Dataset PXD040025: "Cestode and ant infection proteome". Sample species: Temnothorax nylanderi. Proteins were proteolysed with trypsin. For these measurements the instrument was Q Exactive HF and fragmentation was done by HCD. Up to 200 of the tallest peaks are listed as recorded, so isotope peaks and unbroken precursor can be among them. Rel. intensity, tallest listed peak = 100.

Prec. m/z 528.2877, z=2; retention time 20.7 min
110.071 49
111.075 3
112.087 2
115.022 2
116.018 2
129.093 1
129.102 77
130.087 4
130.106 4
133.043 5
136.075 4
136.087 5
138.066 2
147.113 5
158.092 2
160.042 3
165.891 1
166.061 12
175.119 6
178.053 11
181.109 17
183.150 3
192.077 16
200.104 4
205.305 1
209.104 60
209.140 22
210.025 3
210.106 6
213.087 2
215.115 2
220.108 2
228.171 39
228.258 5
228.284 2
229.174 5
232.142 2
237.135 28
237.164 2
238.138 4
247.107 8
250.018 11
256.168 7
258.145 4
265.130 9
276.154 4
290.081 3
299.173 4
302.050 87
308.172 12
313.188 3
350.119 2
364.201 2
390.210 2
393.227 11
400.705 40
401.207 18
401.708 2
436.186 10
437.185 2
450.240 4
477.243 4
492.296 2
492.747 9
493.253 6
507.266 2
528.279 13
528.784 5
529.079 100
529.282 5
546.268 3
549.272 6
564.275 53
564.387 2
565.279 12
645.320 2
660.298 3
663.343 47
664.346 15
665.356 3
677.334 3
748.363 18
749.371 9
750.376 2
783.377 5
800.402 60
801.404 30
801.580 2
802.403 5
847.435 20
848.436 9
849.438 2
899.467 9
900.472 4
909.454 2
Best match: (+57.02)-VVHVSSSAGR
Confidence in the match: more likely than not
Precursor neutral mass: 1054.561 Da
Fragment annotation: 110.071 immonium H, 111.075 immonium H 13C, 112.087 immonium R-17, 129.102 a1, 130.106 a1 13C, 158.092 y1-17, 175.119 y1, 209.140 internal VH-28, 215.115 y2-17, 228.171 a2, 229.174 a2 13C, 232.142 y2, 237.135 internal VH, 238.138 internal VH 13C, 256.168 b2, 390.210 y4, 393.227 b3, 400.705 y8^2, 401.207 y8^2 13C, 401.708 y8^2 13C2, 450.240 y9^2, 477.243 y5, 492.296 b4, 546.268 y6-18, 564.275 y6, 565.279 y6 13C, 663.343 y7, 664.346 y7 13C, 783.377 y8-17, 800.402 y8, 801.404 y8 13C, 802.403 y8 13C2, 899.467 y9, 900.472 y9 13C